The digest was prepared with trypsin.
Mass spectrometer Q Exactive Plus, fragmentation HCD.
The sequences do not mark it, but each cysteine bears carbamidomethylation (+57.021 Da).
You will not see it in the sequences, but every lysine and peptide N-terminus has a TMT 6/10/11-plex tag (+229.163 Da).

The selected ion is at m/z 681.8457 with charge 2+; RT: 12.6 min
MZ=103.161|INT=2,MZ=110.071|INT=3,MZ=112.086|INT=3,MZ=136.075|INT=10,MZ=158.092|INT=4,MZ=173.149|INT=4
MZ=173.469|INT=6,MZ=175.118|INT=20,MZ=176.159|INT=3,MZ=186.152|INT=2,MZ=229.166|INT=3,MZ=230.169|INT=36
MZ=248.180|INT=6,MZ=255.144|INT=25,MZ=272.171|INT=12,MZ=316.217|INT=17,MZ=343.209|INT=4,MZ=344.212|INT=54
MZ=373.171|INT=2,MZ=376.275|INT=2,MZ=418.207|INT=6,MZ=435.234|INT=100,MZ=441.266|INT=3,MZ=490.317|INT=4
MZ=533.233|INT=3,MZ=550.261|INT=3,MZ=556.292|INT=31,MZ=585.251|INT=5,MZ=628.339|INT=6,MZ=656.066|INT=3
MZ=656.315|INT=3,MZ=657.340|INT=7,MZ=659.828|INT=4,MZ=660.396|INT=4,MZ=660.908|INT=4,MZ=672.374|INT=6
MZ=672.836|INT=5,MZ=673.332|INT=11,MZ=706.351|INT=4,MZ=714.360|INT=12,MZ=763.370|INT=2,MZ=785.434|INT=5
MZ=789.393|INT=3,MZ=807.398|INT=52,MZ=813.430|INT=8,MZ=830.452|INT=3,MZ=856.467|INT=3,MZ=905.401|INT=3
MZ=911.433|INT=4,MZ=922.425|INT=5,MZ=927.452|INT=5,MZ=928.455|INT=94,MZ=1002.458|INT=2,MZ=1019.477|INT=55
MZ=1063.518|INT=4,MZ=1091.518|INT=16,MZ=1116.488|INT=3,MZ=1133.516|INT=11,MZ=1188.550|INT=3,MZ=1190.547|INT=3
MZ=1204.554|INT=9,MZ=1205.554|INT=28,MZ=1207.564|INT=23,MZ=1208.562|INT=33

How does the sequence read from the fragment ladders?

The precursor ion (m/z 681.8457, charge 2+) has a neutral mass of 1361.677 Da.

From a start of water plus a proton (19.018), the y ions read from the C-terminal end:
y1 175.118: +156.100 = R
y2 272.171: +97.053 = P
y3 435.234: +163.063 = Y
y4 550.261: +115.027 = D
y 706.351: +156.090 = a mass that would fit R, or G + V
y 807.398: +101.047 = T
y 922.425: +115.027 = D
y 1019.477: +97.052 = P
Subtracting the last y ion from MH+: 343.21 = N with the terminal +229.16

For the b series, read from the N-terminus and start from a proton (1.007):
b1 344.212: +343.205 = N with the terminal +229.16
b2 441.266: +97.054 = P
b3 556.292: +115.026 = D
b4 657.340: +101.048 = T
b5 714.360: +57.020 = G
b6 813.430: +99.070 = V
b7 928.455: +115.025 = D
b8 1091.518: +163.063 = Y
How far from the last b ion to MH+ minus water? 253.16 = a mass that would fit P + R

Answer: the peptide is NPDTGVDYPR, with calculated mass 1361.678 Da.

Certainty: 99%
Interpreted peaks: 112.09 (imm. R-NH3), 136.08 (imm. Y), 158.09 (y1-NH3+), 175.12 (y1+), 230.17 (cleaved tag), 255.14 (y2-NH3+), 272.17 (y2+), 316.22 (a1+), 344.21 (b1+), 373.17 (DTGV internal), 418.21 (y3-NH3+), 435.23 (y3+), 441.27 (b2+), 533.23 (y4-NH3+), 550.26 (y4+), 556.29 (b3+), 585.25 (PDTGVD internal), 657.34 (b4+), 672.84 (p-H2O++), 673.33 (p-NH3++), 706.35 (y6+), 714.36 (b5+), 785.43 (a6+), 789.39 (y7-H2O+), 807.40 (y7+), 813.43 (b6+), 905.40 (y8-NH3+), 911.43 (b7-NH3+), 922.43 (y8+), 928.46 (b7+), 1002.46 (y9-NH3+), 1019.48 (y9+), 1063.52 (a8+), 1091.52 (b8+)